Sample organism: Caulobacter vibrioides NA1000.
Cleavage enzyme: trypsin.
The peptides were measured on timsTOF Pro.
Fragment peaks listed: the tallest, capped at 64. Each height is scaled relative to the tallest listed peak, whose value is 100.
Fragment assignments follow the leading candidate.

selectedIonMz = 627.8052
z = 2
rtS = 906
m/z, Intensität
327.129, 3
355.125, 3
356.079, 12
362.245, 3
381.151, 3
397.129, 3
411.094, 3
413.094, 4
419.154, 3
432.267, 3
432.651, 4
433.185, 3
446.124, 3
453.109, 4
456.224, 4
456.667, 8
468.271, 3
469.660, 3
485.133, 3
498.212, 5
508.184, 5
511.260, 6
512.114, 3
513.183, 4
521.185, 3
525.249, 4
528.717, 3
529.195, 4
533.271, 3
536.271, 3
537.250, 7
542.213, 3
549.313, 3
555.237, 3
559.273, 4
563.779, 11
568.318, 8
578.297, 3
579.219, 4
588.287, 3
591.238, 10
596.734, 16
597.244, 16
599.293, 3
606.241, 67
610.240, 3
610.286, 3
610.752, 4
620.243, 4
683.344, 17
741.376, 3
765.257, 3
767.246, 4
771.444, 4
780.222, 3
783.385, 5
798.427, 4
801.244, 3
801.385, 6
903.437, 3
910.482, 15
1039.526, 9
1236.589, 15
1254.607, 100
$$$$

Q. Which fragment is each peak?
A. 568.318 = y5 | 683.344 = y6 | 910.482 = y8 | 1039.526 = y9 | 563.779 = y10^2 | 599.293 = y11^2 | 511.260 = y9-H2O^2 | 327.129 = b4-H2O | 555.237 = b6-NH3 | 1254.607 = precursor

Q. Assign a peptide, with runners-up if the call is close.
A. GASENLDHQVGK (0.99)

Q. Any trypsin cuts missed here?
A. Count: 0.

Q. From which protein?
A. Bacterial conjugation protein, ATP binding domain trwB (trwB, A0A0H3C4S0), residues 506 to 517.